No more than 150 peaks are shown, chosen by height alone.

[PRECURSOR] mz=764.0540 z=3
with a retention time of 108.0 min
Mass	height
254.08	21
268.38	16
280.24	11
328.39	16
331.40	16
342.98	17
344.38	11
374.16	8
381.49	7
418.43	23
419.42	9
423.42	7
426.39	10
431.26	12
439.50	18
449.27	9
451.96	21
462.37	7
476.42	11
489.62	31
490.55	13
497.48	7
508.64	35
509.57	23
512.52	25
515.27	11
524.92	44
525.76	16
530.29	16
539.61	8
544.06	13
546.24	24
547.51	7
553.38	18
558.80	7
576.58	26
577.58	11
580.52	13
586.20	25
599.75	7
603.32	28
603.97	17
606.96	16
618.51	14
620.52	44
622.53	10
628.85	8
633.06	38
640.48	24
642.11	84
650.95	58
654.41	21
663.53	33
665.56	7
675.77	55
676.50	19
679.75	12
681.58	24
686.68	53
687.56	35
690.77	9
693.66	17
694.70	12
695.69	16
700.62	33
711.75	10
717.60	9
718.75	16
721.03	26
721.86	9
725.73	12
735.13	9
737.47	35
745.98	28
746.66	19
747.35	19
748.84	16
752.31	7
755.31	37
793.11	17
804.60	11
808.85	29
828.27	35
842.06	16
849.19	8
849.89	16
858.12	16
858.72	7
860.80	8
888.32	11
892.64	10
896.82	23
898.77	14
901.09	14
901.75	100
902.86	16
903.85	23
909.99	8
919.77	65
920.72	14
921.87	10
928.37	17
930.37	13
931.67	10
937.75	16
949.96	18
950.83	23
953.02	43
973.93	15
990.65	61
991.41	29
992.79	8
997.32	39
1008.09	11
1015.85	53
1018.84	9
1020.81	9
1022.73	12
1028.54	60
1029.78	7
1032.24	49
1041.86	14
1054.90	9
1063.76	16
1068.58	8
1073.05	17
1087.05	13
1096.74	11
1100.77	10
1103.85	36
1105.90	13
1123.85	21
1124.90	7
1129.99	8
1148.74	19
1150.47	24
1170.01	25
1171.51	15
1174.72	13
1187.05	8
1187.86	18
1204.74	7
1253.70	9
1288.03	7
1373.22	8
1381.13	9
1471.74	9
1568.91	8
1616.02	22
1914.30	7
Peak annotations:
- 331.40: y_3
- 418.43: y_4
- 489.62: y_5
- 576.58: y_6
- 675.77: y_7
- 804.60: y_8
- 919.77: y_9
- 990.65: y_10
- 1103.85: y_11
- 1204.74: y_12
- 603.32: y_12^2+
- 1015.85: b_9
- 508.64: b_9^2+
- 1187.86: b_11
- 650.95: b_12^2+
- 686.68: b_13^2+
- 1616.02: b_15
- 808.85: b_15^2+
- 858.12: b_16^2+
- 901.75: b_17^2+
- 642.11: b_12-18^2+
- 928.37: b_18-18^2+
- 419.42: y_4 isotope
- 490.55: y_5 isotope
- 577.58: y_6 isotope
- 920.72: y_9 isotope
Proposed sequence: IDM[+15.9949]VDSPQLATLADEVSASLAK
Confidence in the match: high, 99%
Modifications: oxidation on M3 | Calculated mass: 2289.1410 Da | Share of listed intensity explained: 30% | Bonds covered: 11 of 21 | Species: Homo sapiens | Observed mass: 2289.140 Da | Specificity: one end was not made by the enzyme | Order not shown by the fragments: I1-L9, L20-K22

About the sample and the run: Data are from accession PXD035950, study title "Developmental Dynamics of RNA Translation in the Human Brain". Sample organism: Homo sapiens. Sample details: material: neurons. The digesting enzyme was trypsin. MS2 spectra: CID, acquired on LTQ Orbitrap Velos. Fragment masses are of low resolution, good to about 0.5 m/z.